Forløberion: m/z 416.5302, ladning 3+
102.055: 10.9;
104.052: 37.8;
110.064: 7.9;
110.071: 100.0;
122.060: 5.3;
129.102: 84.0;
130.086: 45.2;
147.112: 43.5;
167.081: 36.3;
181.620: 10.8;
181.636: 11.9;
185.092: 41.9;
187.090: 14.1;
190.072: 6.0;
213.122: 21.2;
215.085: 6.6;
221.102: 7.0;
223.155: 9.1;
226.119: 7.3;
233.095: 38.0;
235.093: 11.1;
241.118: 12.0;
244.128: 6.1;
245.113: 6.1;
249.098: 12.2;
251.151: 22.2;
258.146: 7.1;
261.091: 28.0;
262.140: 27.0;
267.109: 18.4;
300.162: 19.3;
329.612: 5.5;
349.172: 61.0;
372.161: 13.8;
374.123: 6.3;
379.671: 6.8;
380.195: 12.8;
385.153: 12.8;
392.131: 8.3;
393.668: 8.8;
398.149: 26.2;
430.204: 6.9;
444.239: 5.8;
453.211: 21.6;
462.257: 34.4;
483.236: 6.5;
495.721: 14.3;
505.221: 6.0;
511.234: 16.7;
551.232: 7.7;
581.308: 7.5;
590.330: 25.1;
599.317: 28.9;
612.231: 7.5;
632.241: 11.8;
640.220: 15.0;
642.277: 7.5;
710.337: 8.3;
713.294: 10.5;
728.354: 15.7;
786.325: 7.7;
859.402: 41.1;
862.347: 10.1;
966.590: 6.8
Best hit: KEMMEHLSDK, high, 99%
Molecular formula: C51H86N14O18S2; Monoisotopic mass: 1246.5686 Da; Error: +0.1 ppm; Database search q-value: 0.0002; Species: Arabidopsis thaliana; Neutral mass: 1246.569 Da; Peptide ends: one end was not made by the enzyme; Order not shown by the fragments: K1-E2
Peak annotations: immonium E at 102.055, immonium M at 104.052, immonium H at 110.071, y1-H2O at 129.102, y1-NH3 at 130.086, y1 at 147.112, internal-HL-CO at 223.155, internal-EM-CO at 233.095, b2-NH3 at 241.118, y2-H2O at 244.128, y2-NH3 at 245.113, internal-EH-H2O at 249.098, internal-HL at 251.151, b2 at 258.146, internal-EM at 261.091, y2 at 262.140, internal-EH at 267.109, y5 2+ at 300.162, y3 at 349.172, b3-NH3 at 372.161, internal-EMM-H2O at 374.123, internal-EHL at 380.195, b6-NH3 2+ at 385.153, internal-EMM at 392.131, b6 2+ at 393.668, internal-MEH at 398.149, y7 2+ at 430.204, y4-H2O at 444.239, internal-HLSD at 453.211, y4 at 462.257, y8 2+ at 495.721, internal-MEHL at 511.234, b9 2+ at 551.232, y5-H2O at 581.308, y5 at 599.317, b5-NH3 at 632.241, y6-H2O at 710.337, y6 at 728.354, b6 at 786.325, y7 at 859.402

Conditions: The sample under study is from Arabidopsis thaliana. Conditions of this sample: genotype: DCS2 overexpression (YFP tag); treatment: immunoprecipitation bait DCS2 (YFP tag). Digestion protease: trypsin. The instrument was Orbitrap Fusion, and the fragmentation method was HCD.